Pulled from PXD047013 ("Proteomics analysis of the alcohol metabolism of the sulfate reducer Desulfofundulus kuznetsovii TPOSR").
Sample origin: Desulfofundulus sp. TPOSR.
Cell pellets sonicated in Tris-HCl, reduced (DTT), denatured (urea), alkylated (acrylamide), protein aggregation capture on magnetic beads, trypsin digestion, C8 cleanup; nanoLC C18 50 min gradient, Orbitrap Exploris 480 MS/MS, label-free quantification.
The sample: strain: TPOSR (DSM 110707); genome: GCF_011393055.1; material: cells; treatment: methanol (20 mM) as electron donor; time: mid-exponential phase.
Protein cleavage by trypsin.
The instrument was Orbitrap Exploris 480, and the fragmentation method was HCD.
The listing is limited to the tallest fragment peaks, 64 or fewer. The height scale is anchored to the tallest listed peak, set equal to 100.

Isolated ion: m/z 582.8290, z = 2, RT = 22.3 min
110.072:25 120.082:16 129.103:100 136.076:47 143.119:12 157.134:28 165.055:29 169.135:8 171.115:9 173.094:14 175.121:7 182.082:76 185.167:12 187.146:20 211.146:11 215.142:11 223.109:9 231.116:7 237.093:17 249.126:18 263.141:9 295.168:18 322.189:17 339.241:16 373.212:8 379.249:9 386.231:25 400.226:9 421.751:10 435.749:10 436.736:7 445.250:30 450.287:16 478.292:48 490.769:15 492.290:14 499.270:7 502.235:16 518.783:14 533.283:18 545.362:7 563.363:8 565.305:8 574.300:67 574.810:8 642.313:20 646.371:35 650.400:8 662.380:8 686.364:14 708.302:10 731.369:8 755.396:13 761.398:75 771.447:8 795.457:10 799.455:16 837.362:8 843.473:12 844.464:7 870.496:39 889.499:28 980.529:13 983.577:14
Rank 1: ALHKISYGLY (prob. 0.99)
Elemental formula: C56H85N13O14
Theoretical neutral mass: 1163.6339 Da
Mass error: +8.2 ppm
Matched intensity: 31%
Cleavages seen: 7 of 9
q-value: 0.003
Precursor neutral mass: 1163.643 Da
Order taken from the database: A1-L2, Y7-G8
Marked peaks:
imm H: 110.072
imm Y: 136.076
a2: 157.134
y1: 182.082
y2: 295.168
b3: 322.189
int. LHK: 379.249
b8^2+: 435.749
b4: 450.287
y8^2+: 490.769
b9^2+: 492.290
b5-H2O: 545.362
b5: 563.363
b6: 650.400
b7-H2O: 795.457
y7: 843.473
b8: 870.496
y8: 980.529
b9: 983.577